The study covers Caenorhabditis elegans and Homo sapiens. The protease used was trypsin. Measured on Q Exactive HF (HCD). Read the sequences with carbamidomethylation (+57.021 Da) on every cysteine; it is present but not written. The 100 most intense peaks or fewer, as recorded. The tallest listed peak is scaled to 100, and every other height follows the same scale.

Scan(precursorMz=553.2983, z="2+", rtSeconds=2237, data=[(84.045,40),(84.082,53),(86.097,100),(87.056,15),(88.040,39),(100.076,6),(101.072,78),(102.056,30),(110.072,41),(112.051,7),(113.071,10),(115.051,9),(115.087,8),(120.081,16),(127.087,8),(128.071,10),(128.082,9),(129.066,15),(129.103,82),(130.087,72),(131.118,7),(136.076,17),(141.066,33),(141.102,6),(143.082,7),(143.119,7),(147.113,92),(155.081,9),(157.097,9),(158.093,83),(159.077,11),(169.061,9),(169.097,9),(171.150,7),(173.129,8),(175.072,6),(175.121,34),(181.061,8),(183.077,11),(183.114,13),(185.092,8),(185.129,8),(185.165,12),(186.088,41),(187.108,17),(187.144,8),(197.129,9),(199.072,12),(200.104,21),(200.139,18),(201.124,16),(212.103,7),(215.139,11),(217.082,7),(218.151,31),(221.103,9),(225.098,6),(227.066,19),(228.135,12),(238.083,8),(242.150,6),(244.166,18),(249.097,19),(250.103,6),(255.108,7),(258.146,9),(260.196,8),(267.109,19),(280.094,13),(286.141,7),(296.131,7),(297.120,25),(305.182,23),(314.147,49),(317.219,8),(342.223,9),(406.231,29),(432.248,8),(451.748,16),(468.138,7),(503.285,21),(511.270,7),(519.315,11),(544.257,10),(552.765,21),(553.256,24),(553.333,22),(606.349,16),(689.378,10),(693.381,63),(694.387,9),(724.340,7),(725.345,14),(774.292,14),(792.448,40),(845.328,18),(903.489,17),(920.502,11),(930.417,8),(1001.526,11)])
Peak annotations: 147.113 [y1+ +K], 218.151 [y2+ +A], 305.182 [y3+ +S], 406.231 [y4+ +T], 519.315 [y5+ +L], 606.349 [y6+ +S], 693.381 [y7+ +S], 792.448 [y8+ +V], 920.502 [y9+ +Q], 186.088 [b2+ +NA], 314.147 [b3+ +Q], 129.103 [y1-H2O+], 130.087 [y1-NH3+], 200.139 [y2-H2O+], 201.124 [y2-NH3+], 903.489 [y9-NH3+], 451.748 [y9-H2O++], 169.061 [b2-NH3+], 297.120 [b3-NH3+], 87.056 [a1+], 158.093 [a2+], 141.066 [SA-H2O internal], 159.077 [SA internal], 169.097 [VS-H2O internal], 175.072 [SS internal], 187.108 [VS internal], 187.144 [LT-CO internal], 197.129 [LT-H2O internal], 200.104 [AQ internal], 215.139 [LT internal], 228.135 [QV internal], 84.045 [imm Q-NH3], 84.082 [imm K-NH3], 86.097 [imm L/I], 101.072 [imm Q], 694.387 [y7+ isotope]
Sequences that fit:
1. NAQVSSLTSAK (99%)
Share of listed intensity explained: 60%
Backbone bonds with an ion: 9 of 10
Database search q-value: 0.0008
Measured neutral mass: 1104.582 Da
Cleavage: one end was not made by the enzyme
Residues the ladder does not order: N1-A2